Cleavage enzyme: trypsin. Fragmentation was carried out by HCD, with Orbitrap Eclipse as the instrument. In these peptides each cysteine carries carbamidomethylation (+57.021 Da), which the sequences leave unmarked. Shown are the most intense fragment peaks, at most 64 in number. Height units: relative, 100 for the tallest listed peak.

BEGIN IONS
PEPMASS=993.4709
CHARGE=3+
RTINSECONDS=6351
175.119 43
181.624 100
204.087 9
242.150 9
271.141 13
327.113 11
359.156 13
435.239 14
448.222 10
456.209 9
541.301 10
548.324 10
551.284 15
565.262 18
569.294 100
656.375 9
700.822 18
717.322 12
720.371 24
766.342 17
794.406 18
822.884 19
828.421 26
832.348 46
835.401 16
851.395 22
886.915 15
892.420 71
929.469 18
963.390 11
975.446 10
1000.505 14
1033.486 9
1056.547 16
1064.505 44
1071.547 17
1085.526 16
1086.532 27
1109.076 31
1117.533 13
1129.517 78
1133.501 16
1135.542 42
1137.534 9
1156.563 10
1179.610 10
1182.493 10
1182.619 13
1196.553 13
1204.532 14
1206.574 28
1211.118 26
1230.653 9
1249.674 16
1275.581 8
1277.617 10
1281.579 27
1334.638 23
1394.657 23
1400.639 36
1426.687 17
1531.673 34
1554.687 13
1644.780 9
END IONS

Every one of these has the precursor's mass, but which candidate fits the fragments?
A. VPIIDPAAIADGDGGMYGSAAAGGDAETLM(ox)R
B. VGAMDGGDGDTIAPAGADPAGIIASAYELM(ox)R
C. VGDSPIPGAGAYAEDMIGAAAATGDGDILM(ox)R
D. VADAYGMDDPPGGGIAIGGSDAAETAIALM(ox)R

VGDSPIPGAGAYAEDMIGAAAATGDGDILM(ox)R, option C. Ion matches (b and y): 3 for A, 3 for B, 19 for C and 2 for D.

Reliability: 99%
Annotation: 175.119 -> y1, 435.239 -> y3, 548.324 -> y4, 720.371 -> y6, 835.401 -> y7, 892.420 -> y8, 1064.505 -> y10, 1135.542 -> y11, 1206.574 -> y12, 1277.617 -> y13, 1334.638 -> y14, 359.156 -> b4, 456.209 -> b5, 569.294 -> b6, 794.406 -> b9, 1085.526 -> b12, 1156.563 -> b13, 1400.639 -> b15, 1531.673 -> b16, 656.375 -> y6-CH4SO, 828.421 -> y8-CH4SO, 929.469 -> y9-CH4SO, 1000.505 -> y10-CH4SO, 1071.547 -> y11-CH4SO, 1117.533 -> y11-H2O, 1196.553 -> y25-H2O++, 551.284 -> b6-H2O, 541.301 -> a6, 242.150 -> int. IGA, 271.141 -> int. GAAA